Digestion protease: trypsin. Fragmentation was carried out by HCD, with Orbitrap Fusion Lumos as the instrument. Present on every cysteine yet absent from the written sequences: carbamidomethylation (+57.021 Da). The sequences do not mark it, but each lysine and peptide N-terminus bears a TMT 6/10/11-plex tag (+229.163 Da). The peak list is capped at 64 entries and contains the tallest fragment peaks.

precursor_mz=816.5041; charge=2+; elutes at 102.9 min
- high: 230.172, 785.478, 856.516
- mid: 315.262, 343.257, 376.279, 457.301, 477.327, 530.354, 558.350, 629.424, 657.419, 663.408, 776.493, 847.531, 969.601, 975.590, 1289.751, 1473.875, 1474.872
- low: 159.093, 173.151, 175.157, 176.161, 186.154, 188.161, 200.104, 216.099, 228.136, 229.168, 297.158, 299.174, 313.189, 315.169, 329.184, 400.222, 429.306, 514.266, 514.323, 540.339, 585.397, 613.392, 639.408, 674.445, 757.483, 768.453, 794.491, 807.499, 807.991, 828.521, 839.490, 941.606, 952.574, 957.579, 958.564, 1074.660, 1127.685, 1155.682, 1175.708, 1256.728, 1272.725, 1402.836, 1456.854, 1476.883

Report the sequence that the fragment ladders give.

With m/z 816.5041 and charge 2+, the precursor has a neutral mass of 1630.994 Da.

y series, reading in from the C-terminus, initial value water plus a proton (19.018):
y1 376.279: +357.261 = K(+229.16)
y2 477.327: +101.048 = T
y3 663.408: +186.081 = W
y4 776.493: +113.085 = L/I
y5 847.531: +71.038 = A
y6 975.590: +128.059 = Q
y7 1074.660: +99.070 = V
y8 1175.708: +101.048 = T
y9 1289.751: +114.043 = N
Going from the last y ion to the whole peptide (MH+): 342.25 = L/I with the terminal +229.16

b series, read from the N-terminus, beginning at a proton (1.007):
b1 343.257: +342.250 = L/I with the terminal +229.16
b2 457.301: +114.044 = N
b3 558.350: +101.049 = T
b4 657.419: +99.069 = V
b5 785.478: +128.059 = Q
b6 856.516: +71.038 = A
b7 969.601: +113.085 = L/I
b8 1155.682: +186.081 = W
b9 1256.728: +101.046 = T
MH+ less water exceeds the last b ion by 357.26, corresponding to K(+229.16)

INTVQALWTK, calculated mass 1630.981 Da, is the peptide that was matched. Telling L from I takes more than these masses.

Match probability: 0.99
Matched peaks: 376.279 is y_1 +K, 477.327 is y_2 +T, 663.408 is y_3 +W, 776.493 is y_4 +L, 847.531 is y_5 +A, 975.590 is y_6 +Q, 1074.660 is y_7 +V, 1175.708 is y_8 +T, 1289.751 is y_9 +N, 343.257 is b_1 +I, 457.301 is b_2 +N, 558.350 is b_3 +T, 657.419 is b_4 +V, 785.478 is b_5 +Q, 856.516 is b_6 +A, 969.601 is b_7 +L, 1155.682 is b_8 +W, 1256.728 is b_9 +T, 957.579 is y_6-H2O, 958.564 is y_6-NH3, 1272.725 is y_9-NH3, 540.339 is b_3-H2O, 639.408 is b_4-H2O, 768.453 is b_5-NH3, 839.490 is b_6-NH3, 952.574 is b_7-NH3, 315.262 is a_1, 429.306 is a_2, 530.354 is a_3, 629.424 is a_4, 757.483 is a_5, 828.521 is a_6, 941.606 is a_7, 1127.685 is a_8, 807.499 is precursor-H2O(2+), 807.991 is precursor-NH3(2+), 200.104 is int QA, 216.099 is int NT, 228.136 is int VQ, 297.158 is int NTV-H2O, 299.174 is int VQA, 313.189 is int QAL, 315.169 is int NTV, 329.184 is int TVQ, 400.222 is int TVQA, 159.093 is W immonium, 230.172 is whole tag